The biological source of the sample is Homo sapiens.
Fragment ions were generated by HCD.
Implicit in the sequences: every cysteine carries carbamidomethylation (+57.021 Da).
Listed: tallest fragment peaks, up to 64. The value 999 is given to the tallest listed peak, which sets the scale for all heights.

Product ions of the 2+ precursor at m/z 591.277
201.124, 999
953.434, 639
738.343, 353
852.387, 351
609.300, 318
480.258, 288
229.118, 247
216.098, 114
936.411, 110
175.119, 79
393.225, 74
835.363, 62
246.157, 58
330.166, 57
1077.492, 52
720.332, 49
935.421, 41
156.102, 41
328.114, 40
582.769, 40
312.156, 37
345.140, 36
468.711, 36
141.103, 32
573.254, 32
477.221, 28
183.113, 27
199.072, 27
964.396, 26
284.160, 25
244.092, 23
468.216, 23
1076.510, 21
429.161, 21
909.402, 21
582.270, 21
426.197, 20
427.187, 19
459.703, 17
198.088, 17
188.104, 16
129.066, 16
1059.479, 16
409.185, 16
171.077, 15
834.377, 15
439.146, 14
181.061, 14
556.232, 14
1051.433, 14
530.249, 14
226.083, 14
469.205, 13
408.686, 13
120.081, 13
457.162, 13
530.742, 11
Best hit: DITNEESFAR (confidence 99%)
Modifications: none
Elemental formula: C49H76N14O20
Calculated mass: 1180.5360 Da
Matched intensity: 87%
Bond coverage: 8 of 9
From protein: Ras-related protein Rab-5A (RAB5A, P20339)
Organism: Homo sapiens
Precursor neutral mass: 1180.539 Da
Residues whose order the peaks leave open: D1-I2
Interpreted peaks: immonium F 120.081, y_1 175.119, TN-CO internal 188.104, TN-H2O internal 198.088, a_2 201.124, TN internal 216.098, NE-H2O internal 226.083, b_2 229.118, NE internal 244.092, y_2 246.157, b_3-H2O 312.156, b_3 330.166, TNE internal 345.140, y_3 393.225, b_4-H2O 426.197, b_4-NH3 427.187, y_8-H2O^2+ 468.216, y_8-NH3^2+ 468.711, y_8^2+ 477.221, y_4 480.258, b_5-NH3 556.232, b_5 573.254, parent-H2O^2+ 582.270, parent-NH3^2+ 582.769, y_5 609.300, y_6-H2O 720.332, y_6 738.343, y_7-H2O 834.377, y_7-NH3 835.363, y_7 852.387, y_8-H2O 935.421, y_8 953.434